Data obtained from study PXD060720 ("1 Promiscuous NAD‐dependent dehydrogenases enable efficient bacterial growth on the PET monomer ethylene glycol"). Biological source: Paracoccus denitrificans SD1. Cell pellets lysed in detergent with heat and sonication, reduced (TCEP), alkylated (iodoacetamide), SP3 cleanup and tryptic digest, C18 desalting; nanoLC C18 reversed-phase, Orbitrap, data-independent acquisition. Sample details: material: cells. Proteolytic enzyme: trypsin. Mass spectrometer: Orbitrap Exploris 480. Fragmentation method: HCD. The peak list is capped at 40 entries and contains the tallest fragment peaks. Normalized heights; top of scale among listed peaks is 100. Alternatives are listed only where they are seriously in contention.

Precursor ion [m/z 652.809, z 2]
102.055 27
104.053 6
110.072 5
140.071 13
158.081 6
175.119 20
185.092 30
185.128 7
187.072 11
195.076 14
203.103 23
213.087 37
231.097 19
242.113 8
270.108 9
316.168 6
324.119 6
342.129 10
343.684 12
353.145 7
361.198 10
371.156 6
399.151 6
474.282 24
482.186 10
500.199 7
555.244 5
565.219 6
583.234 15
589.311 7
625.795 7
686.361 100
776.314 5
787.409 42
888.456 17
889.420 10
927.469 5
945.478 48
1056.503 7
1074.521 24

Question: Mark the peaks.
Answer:
ion	m/z
y1 +R	175.119
y2 +W	361.198
y3 +L	474.282
y4 +D	589.311
y5 +P	686.361
y5++	343.684
y6 +T	787.409
y7 +T	888.456
y8 +G	945.478
y9 +E	1074.521
b2 +ET	231.097
y8-H2O	927.469
y9-H2O	1056.503
b2-H2O	213.087
b3-H2O	342.129
b4-H2O	399.151
b5-H2O	500.199
a1	102.055
a2	203.103
int EG	187.072

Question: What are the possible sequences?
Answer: ETEGTTPDLWR, probability 0.99